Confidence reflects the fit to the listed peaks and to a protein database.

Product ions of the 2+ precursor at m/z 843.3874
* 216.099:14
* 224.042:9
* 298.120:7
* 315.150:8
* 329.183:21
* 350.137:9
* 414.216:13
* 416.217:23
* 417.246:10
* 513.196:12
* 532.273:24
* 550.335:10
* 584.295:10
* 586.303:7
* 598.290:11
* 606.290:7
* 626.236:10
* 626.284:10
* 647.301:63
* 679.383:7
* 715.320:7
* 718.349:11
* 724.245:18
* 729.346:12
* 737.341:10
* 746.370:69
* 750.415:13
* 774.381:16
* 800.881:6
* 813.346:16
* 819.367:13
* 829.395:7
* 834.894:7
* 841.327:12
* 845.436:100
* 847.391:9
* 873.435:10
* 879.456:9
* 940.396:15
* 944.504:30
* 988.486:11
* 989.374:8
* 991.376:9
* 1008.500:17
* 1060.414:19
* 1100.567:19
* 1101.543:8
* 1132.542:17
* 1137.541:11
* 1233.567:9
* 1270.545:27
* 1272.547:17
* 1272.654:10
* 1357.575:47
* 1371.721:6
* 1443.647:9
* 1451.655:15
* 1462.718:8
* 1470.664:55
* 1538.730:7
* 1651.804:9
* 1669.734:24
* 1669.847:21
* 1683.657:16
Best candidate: SFANEEEEAEVYLR (confidence 0.90)
Modified residues: none; Elemental formula: C73H108N18O28; Calculated monoisotopic mass: 1684.7580 Da; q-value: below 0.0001; Protein: ABC-type oligopeptide transporter ABCB9 (ABCB9, Q9NP78); Position in protein: 380-393; Organism: Homo sapiens; Measured neutral mass: 1684.760 Da
What each peak is:
* 216.099:14 = unassigned
* 224.042:9 = unassigned
* 298.120:7 = unassigned
* 315.150:8 = unassigned
* 329.183:21 = unassigned
* 350.137:9 = unassigned
* 414.216:13 = unassigned
* 416.217:23 = unassigned
* 417.246:10 = unassigned
* 513.196:12 = unassigned
* 532.273:24 = unassigned
* 550.335:10 = y4
* 584.295:10 = unassigned
* 586.303:7 = unassigned
* 598.290:11 = unassigned
* 606.290:7 = unassigned
* 626.236:10 = unassigned
* 626.284:10 = unassigned
* 647.301:63 = unassigned
* 679.383:7 = y5
* 715.320:7 = unassigned
* 718.349:11 = unassigned
* 724.245:18 = unassigned
* 729.346:12 = unassigned
* 737.341:10 = unassigned
* 746.370:69 = unassigned
* 750.415:13 = y6
* 774.381:16 = unassigned
* 800.881:6 = unassigned
* 813.346:16 = unassigned
* 819.367:13 = unassigned
* 829.395:7 = unassigned
* 834.894:7 = unassigned
* 841.327:12 = unassigned
* 845.436:100 = unassigned
* 847.391:9 = unassigned
* 873.435:10 = unassigned
* 879.456:9 = y7
* 940.396:15 = unassigned
* 944.504:30 = unassigned
* 988.486:11 = unassigned
* 989.374:8 = unassigned
* 991.376:9 = unassigned
* 1008.500:17 = y8
* 1060.414:19 = unassigned
* 1100.567:19 = unassigned
* 1101.543:8 = unassigned
* 1132.542:17 = unassigned
* 1137.541:11 = y9
* 1233.567:9 = unassigned
* 1270.545:27 = unassigned
* 1272.547:17 = unassigned
* 1272.654:10 = unassigned
* 1357.575:47 = unassigned
* 1371.721:6 = unassigned
* 1443.647:9 = unassigned
* 1451.655:15 = y12
* 1462.718:8 = unassigned
* 1470.664:55 = unassigned
* 1538.730:7 = unassigned
* 1651.804:9 = unassigned
* 1669.734:24 = unassigned
* 1669.847:21 = unassigned
* 1683.657:16 = unassigned

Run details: Material from Homo sapiens was analysed. Experimental condition: material: cerebral cortex; clinical group: chronic traumatic encephalopathy; extract: sarkosyl-insoluble fraction. Cleavage enzyme: trypsin. Note that the instrument was timsTOF Pro.